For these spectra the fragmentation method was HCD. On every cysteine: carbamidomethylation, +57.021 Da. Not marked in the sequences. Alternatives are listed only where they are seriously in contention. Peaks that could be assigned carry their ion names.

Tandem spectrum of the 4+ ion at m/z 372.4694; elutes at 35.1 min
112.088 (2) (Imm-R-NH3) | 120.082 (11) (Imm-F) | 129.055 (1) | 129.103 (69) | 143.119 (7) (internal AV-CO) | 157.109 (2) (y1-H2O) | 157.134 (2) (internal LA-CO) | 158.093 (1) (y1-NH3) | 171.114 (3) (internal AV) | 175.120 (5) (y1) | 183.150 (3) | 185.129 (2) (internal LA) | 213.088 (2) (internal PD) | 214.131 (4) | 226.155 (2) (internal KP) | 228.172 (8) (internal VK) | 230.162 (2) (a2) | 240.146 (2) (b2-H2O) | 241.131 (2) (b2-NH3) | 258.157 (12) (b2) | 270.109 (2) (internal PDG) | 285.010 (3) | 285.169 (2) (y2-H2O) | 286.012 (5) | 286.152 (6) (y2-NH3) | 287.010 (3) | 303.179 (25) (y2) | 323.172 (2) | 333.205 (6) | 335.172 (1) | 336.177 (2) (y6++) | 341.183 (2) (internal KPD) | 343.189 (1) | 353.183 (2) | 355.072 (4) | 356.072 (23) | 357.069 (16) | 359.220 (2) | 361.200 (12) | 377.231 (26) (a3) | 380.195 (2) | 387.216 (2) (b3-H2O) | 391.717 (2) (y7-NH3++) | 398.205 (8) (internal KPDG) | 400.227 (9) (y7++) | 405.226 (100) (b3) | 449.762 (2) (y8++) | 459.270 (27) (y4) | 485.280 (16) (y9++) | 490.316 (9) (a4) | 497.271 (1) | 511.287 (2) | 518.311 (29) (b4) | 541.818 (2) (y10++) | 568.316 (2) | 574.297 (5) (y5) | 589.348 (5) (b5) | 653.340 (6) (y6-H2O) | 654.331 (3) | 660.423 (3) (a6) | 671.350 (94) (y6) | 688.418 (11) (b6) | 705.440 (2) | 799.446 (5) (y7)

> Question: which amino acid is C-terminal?
R, that is, arginine.

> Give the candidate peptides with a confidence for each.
{"RTFLAVKPDGVQR": "very high, 99%"}

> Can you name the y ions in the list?
y1, y2, y4, y5, y6, y7, y8, y9 and y10.

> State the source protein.
Nucleoside diphosphate kinase 3 (NME3, Q13232), residues 23 to 35.

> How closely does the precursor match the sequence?
theoretical_mz=372.4677; error=+4.6 ppm.

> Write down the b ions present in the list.
b2, b3, b4, b5 and b6.